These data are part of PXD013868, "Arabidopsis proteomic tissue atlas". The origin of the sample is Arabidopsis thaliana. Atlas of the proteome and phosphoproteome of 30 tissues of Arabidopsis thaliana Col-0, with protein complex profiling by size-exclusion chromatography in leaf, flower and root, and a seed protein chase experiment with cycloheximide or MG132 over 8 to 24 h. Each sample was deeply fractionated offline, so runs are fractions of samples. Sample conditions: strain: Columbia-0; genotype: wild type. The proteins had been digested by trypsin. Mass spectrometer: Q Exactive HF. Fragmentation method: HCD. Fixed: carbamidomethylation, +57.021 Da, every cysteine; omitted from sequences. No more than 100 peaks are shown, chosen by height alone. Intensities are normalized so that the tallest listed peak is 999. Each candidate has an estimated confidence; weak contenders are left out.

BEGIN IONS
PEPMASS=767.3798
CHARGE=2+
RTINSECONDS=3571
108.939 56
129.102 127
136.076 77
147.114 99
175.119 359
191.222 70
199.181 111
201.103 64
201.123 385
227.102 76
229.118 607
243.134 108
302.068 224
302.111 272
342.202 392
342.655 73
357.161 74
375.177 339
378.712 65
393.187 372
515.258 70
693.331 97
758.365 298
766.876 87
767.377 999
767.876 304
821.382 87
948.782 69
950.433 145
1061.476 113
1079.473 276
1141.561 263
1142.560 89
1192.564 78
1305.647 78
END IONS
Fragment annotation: {"175.119": "y1 +R", "393.187": "y2 +W(+31.99)", "693.331": "y5 +GKD", "821.382": "y6 +Q", "950.433": "y7 +E", "1079.473": "y8 +E", "1192.564": "y9 +L", "1305.647": "y10 +L", "229.118": "b2 +EV", "342.202": "b3 +L", "375.177": "y2-H2O", "201.123": "a2", "767.377": "p^2", "243.134": "internal-LE", "767.876": "p^2+i"}
Leading candidate: EVLLEEQGKDW(+31.99)R - probable
Mods: dioxidation on W11; Chemical formula: C66H104N18O24; Precursor mass error: -1.3 ppm; Bonds covered: 8 of 11; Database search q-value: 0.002